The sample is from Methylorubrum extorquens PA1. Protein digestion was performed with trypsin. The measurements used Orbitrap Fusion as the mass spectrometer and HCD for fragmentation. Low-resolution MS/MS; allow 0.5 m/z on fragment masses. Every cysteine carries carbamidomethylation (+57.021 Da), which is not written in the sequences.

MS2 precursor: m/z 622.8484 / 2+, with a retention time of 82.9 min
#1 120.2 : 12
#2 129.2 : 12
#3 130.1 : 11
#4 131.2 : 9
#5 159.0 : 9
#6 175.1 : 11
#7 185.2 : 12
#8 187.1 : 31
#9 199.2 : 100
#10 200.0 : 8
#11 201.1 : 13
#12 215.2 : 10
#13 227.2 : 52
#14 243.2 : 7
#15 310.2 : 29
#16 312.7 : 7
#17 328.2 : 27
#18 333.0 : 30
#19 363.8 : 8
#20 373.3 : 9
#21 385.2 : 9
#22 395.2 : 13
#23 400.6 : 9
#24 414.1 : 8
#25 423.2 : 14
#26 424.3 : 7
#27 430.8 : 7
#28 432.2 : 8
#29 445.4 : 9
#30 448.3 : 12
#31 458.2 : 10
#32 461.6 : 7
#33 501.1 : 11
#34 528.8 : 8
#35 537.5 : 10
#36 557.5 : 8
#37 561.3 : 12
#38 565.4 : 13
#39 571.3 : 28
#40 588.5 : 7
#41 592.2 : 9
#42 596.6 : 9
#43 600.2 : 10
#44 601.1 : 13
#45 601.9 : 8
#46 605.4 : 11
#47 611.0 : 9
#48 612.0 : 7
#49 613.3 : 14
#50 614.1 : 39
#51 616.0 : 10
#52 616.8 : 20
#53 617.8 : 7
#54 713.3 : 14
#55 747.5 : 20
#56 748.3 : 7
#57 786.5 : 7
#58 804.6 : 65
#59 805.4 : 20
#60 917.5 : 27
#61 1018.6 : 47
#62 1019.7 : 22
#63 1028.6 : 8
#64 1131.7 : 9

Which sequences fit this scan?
{"LLTLGWLDGEK": 0.99}

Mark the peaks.
  129.2 y1-H2O
  159.0 immonium W
  199.2 a2
  227.2 b2
  310.2 b3-H2O
  328.2 b3
  448.3 y4
  557.5 y10-H2O++
  561.3 y5
  614.1 prec-H2O++
  747.5 y6
  786.5 y7-H2O
  804.6 y7
  805.4 y7 M+1
  917.5 y8
  1018.6 y9
  1019.7 y9 M+1
  1131.7 y10

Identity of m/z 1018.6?
mz=1018.6; ion=y9; description=the last 9 residues (TLGWLDGEK), charge 1+

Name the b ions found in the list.
b2 and b3.

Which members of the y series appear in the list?
y4, y5, y6, y7, y8, y9 and y10.